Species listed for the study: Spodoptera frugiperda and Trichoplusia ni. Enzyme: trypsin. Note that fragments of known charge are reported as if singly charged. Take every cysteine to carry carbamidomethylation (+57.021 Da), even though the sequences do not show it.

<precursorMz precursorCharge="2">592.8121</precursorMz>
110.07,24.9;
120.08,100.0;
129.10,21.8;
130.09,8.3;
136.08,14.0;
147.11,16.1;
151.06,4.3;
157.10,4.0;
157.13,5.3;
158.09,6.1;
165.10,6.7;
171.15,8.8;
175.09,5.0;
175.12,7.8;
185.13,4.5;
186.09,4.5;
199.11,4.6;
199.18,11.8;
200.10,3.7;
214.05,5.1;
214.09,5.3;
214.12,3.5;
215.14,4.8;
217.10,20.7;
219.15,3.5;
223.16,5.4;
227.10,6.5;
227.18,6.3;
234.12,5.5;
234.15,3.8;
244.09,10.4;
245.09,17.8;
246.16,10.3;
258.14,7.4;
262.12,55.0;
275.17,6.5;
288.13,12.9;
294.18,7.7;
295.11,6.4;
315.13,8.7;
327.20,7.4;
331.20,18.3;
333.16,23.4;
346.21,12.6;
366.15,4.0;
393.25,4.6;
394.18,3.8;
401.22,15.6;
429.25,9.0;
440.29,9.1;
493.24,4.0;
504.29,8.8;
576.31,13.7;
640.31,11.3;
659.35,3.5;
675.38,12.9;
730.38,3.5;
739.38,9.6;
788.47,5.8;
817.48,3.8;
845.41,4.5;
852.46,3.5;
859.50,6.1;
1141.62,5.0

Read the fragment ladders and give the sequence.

Precursor: m/z 592.8121; charge: 2+; neutral mass: 1183.610 Da.

y series (read from the C-terminus; start 19.018, water plus a proton):
y1 147.11: +128.09 = K
y2 275.17: +128.06 = Q
y3 346.21: +71.04 = A
y4 493.24: +147.03 = M(+15.99)
y5 640.31: +147.07 = F
y6 739.38: +99.07 = V
y7 852.46: +113.08 = L/I
Subtract the last y ion from the whole peptide (MH+): 332.16 = residues left unassigned

The b ladder begins at 1.007 (a proton) and is read from the N-terminus:
b2 262.12: +261.11 = possibly F + N
b3 333.16: +71.04 = A

That gives {261.11}ALVFM[+15.9949]AQK; these steps do not settle the rest. L is written for L/I.

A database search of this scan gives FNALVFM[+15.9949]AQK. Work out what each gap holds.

261.11 = FN (calculated 261.111)
Its calculated mass is 1183.606 Da, and the precursor gives 1183.610.

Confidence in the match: 99%
Labelled peaks:
120.08 imm F
129.10 y1-H2O
130.09 y1-NH3
147.11 y1
157.13 int. AL-CO
158.09 int. NA-CO
185.13 int. AL
186.09 int. NA
200.10 int. AQ
234.12 a2
245.09 b2-NH3
258.14 y2-NH3
262.12 b2
275.17 y2
295.11 int. FM[+15.9949]
333.16 b3
346.21 y3
366.15 int. FM[+15.9949]A
394.18 int. VFM[+15.9949]
493.24 y4
576.31 y5-CH4SO
640.31 y5
675.38 y6-CH4SO
739.38 y6
788.47 y7-CH4SO
852.46 y7
859.50 y8-CH4SO